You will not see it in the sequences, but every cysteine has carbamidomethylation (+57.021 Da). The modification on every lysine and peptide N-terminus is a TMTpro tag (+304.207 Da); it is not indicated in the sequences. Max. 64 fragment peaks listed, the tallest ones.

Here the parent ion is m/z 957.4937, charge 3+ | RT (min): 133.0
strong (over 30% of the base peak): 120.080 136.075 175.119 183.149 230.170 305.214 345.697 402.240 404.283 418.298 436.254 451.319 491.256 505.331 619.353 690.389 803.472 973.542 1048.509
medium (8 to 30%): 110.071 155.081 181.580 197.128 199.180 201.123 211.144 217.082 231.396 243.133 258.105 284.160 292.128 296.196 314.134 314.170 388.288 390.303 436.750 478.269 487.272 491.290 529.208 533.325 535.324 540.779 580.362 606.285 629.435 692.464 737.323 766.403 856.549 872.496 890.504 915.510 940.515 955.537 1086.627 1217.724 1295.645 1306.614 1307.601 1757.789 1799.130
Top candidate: WQALSTLLEAFGNSPTIMN[Deamidated]GSATR
Assignment confidence: high, 99%
Elemental formula: C120[13C]7H201N31[15N]2O40S; Calculated mass: 2869.4605 Da; Share of listed intensity explained: 38%; Bond coverage: 12 of 23; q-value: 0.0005; Protein: Unconventional myosin-XVIIIa (Myo18a, Q9JMH9); Position in protein: 532-555; Observed mass: 2869.459 Da
Peak labels: 491.256 is y5 | 690.389 is b3 | 973.542 is b6-18 | 1048.509 is y10 | 120.080 is imm. F | 305.214 is tag ion | 803.472 is b4 | 175.119 is y1 | 619.353 is b2 | 1086.627 is b7-18 | 737.323 is y7 | 606.285 is y6 | 890.504 is b5 | 491.290 is b1 | 872.496 is b5-18 | 1306.614 is y13 | 1217.724 is b8 | 314.170 is int. LEA

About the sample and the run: The sample comes from Mus musculus. Sample details: material: chondrocytes; extract: total protein (unenriched); fraction: 06. The peptides come from proteins digested with trypsin. Mass spectrometer: Orbitrap Fusion Lumos.